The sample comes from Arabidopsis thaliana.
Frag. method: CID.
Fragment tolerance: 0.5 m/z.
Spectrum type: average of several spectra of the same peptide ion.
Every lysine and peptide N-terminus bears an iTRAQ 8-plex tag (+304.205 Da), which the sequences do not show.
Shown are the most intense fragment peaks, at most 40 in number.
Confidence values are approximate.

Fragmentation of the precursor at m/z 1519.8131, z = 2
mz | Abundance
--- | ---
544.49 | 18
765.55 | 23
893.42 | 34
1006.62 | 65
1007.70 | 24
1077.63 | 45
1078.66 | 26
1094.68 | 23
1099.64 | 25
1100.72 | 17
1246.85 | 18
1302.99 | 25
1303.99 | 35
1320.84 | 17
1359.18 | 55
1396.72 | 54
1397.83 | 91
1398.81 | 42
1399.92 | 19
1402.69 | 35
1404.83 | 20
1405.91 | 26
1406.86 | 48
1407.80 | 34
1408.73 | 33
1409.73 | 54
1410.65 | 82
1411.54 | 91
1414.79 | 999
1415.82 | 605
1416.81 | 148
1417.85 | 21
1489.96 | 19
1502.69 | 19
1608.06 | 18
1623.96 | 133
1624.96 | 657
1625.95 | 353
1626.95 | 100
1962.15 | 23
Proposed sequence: EMAEQIAKDPAFNQLAEQLQR - probable
Molecular formula: C118[13C]14H216N36[15N]2O41S
Calculated monoisotopic mass: 3037.6116 Da
Species: Arabidopsis thaliana
Order not shown by the fragments: E1-Q5, K8-D9, P10-F12, N13-E17, Q18-R21
Fragment ions:
y_4: 544.49
b_5: 893.42
b_6: 1006.62
b_6 M+1: 1007.70
b_7: 1077.63
b_7 M+1: 1078.66
y_9: 1099.64
y_9 M+1: 1100.72
y_12-H2O: 1396.72
y_12-NH3: 1397.83
y_12-NH3 M+1: 1398.81
y_12: 1414.79
y_12 M+1: 1415.82
b_9: 1624.96
b_9 M+1: 1625.95
y_14: 1962.15